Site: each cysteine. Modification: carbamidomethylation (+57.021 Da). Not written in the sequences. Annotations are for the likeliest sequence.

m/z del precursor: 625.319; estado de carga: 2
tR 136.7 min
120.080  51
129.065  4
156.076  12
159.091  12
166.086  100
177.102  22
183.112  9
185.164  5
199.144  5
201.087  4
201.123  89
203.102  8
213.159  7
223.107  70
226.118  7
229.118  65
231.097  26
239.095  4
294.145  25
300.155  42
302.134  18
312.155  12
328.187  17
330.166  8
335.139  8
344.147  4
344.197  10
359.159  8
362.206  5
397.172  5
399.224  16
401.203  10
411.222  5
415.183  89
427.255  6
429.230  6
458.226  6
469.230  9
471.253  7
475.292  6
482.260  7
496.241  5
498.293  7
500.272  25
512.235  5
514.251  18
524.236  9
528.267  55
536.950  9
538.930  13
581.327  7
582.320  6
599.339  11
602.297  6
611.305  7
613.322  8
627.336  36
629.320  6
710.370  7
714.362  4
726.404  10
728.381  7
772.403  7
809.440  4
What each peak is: y1 166.086 | y2 223.107 | y3 294.145 | y5 524.236 | b2 229.118 | b3 300.155 | b4 415.183 | b5 528.267 | b6 627.336 | b7 726.404 | b4-H2O 397.172 | b8-H2O 809.440 | a2 201.123 | a5 500.272 | a6 599.339 | int AG 129.065 | int IV-CO 185.164 | int VV 199.144 | int EA 201.087 | int TE-CO 203.102 | int IV 213.159 | int TE 231.097 | int TEA 302.134 | int VTE-H2O 312.155 | int DIV 328.187 | int VTE 330.166 | int TEAG 359.159 | int ADIV 399.224 | int VTEA 401.203 | int DIVV 427.255 | imm. F 120.080
Call: DLADIVVTEAGF - 99%
Modified residues: none; Theoretical neutral mass: 1248.6238 Da; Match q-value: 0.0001; Species: Staphylococcus aureus

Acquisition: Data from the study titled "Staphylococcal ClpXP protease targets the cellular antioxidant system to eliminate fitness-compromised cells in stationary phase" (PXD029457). Material from Staphylococcus aureus was analysed. enzyme=trypsin. Spectrometer: Orbitrap Fusion Lumos.